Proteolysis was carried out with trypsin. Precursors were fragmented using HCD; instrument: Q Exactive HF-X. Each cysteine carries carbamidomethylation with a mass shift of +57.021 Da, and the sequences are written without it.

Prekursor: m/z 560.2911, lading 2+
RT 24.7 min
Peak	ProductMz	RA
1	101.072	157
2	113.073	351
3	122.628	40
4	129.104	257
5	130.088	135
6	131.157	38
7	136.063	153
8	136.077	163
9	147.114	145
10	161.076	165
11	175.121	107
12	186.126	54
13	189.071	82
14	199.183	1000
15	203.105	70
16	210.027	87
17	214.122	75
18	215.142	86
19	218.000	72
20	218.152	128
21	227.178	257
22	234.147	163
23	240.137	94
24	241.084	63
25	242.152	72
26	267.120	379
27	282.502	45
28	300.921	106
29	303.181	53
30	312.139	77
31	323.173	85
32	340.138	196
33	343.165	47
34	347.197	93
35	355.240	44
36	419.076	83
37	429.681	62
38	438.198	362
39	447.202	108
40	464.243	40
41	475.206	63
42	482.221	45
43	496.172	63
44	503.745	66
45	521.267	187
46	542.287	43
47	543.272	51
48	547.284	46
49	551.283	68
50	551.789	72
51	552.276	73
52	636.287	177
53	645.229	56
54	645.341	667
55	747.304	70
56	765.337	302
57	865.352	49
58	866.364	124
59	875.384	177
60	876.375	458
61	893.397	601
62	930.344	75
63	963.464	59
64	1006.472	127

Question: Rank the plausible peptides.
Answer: IIQEDGTESK (confidence 90%)

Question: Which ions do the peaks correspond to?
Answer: y1 +K (147.11); y2 +S (234.15); y4 +TE (464.24); y5 +G (521.27); y6 +D (636.29); y7 +E (765.34); y8 +Q (893.40); y8 2+ (447.20); y9 +I (1006.47); y9 2+ (503.75); b2 +II (227.18); b3 +Q (355.24); y1-H2O (129.10); y1-NH3 (130.09); y8-H2O (875.38); y8-NH3 (876.38); y8-H2O 2+ (438.20); a2 (199.18); prec-H2O 2+ (551.28); int IQ (242.15); Q immonium (101.07); prec-H2O 2+ iso1 (551.79)